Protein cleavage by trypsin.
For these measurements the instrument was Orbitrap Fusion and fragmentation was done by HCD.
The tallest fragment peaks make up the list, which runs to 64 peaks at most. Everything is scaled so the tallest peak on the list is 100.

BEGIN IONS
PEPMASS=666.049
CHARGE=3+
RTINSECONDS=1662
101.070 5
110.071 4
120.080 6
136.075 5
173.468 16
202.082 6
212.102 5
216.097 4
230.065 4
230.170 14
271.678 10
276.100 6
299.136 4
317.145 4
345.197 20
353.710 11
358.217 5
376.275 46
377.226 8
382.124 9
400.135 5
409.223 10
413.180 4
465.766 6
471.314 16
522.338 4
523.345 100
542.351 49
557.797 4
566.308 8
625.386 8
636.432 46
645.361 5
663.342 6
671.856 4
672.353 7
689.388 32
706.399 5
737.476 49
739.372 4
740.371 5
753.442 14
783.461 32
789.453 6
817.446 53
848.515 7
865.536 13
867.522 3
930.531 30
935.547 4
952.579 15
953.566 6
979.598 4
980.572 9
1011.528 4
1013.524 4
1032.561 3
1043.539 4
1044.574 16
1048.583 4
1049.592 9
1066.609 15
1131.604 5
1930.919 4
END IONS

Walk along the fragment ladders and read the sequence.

The precursor's neutral mass is 1995.125 Da, given m/z 666.049 and charge 3+.

y series | from C-terminus | start H2O + H+ (19.018):
y1 376.275: +357.257 = K(+229.16)
y2 523.345: +147.070 = F
y3 636.432: +113.087 = L/I
y4 737.476: +101.044 = T
y5 865.536: +128.060 = Q
y7 1066.609: +201.073 = possibly N + S
Subtracting the last y ion from MH+: 929.52 = a gap of unknown composition

We read the b series from the N-terminus, starting from a proton (1.007):
b2 471.314: +470.307 = possibly L/I + Q, after taking off the terminal +229.16
b3 542.351: +71.037 = A
b4 689.388: +147.037 = M(+15.99)
b5 817.446: +128.058 = Q
b6 930.531: +113.085 = L/I
b7 1044.574: +114.043 = N
b8 1131.604: +87.030 = S

From these steps alone: <470.307>AM[+15.9949]QLNSQTLFK[+229.1629]. Leu and Ile weigh the same, so both are written L.

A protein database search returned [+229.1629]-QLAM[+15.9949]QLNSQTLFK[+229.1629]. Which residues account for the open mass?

470.307: [+229.1629]-QL, 470.306 by calculation
The peptide's calculated mass is 1995.123 Da.

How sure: 0.99
Peak assignments:
ion	m/z
y2	523.35
b5	817.45
y4	737.48
b3	542.35
y1	376.28
y3	636.43
b4	689.39
b6	930.53
b7	1044.57
b2	471.31
y7	1066.61
cleaved tag	230.17
y5	865.54
b7-CH4SO	980.57
y7-NH3	1049.59
b4-CH4SO	625.39
y5-NH3	848.52
F immonium	120.08
internal NS	202.08
a5	789.45
internal M[+15.9949]Q	276.10
Q immonium	101.07
b8	1131.60
y6-NH3	935.55
internal SQT-H2O	299.14
internal SQ	216.10
internal SQT	317.15